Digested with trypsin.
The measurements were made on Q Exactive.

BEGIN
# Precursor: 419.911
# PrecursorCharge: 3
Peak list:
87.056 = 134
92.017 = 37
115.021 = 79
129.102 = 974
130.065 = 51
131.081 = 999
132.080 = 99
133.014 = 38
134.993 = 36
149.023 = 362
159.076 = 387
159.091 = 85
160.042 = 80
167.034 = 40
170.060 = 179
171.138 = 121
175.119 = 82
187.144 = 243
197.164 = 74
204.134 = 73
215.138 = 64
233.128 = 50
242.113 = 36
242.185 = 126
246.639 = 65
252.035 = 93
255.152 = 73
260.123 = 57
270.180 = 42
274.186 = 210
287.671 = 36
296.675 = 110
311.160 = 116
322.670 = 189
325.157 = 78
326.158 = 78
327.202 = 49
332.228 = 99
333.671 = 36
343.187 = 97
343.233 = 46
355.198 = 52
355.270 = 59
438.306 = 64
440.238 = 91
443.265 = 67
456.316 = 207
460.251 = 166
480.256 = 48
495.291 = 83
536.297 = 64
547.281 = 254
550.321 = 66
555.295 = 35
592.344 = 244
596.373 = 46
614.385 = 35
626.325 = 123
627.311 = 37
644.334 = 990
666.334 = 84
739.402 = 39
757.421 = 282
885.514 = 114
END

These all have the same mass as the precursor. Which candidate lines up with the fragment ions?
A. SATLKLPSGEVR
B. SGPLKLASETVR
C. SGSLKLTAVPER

SATLKLPSGEVR, choice A. b and y ions matched: 13 for A, 5 for B and 1 for C.

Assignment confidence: 99%
Peaks accounted for: 131.08 = a2, 644.33 = y6, 159.08 = b2, 757.42 = y7, 547.28 = y5, 187.14 = TL-CO internal, 274.19 = y2, 456.32 = TLKL internal, 322.67 = y6^2, 460.25 = y4, 242.19 = LK internal, 626.33 = y6-H2O, 885.51 = y8, 175.12 = y1, 443.27 = y8^2, 550.32 = y10^2, 215.14 = TL internal, 355.27 = LKL internal, 260.12 = b3, 355.20 = b4-H2O, 343.23 = TLK internal, 596.37 = b6-H2O, 739.40 = y7-H2O, 627.31 = y6-NH3, 242.11 = b3-H2O, 614.39 = b6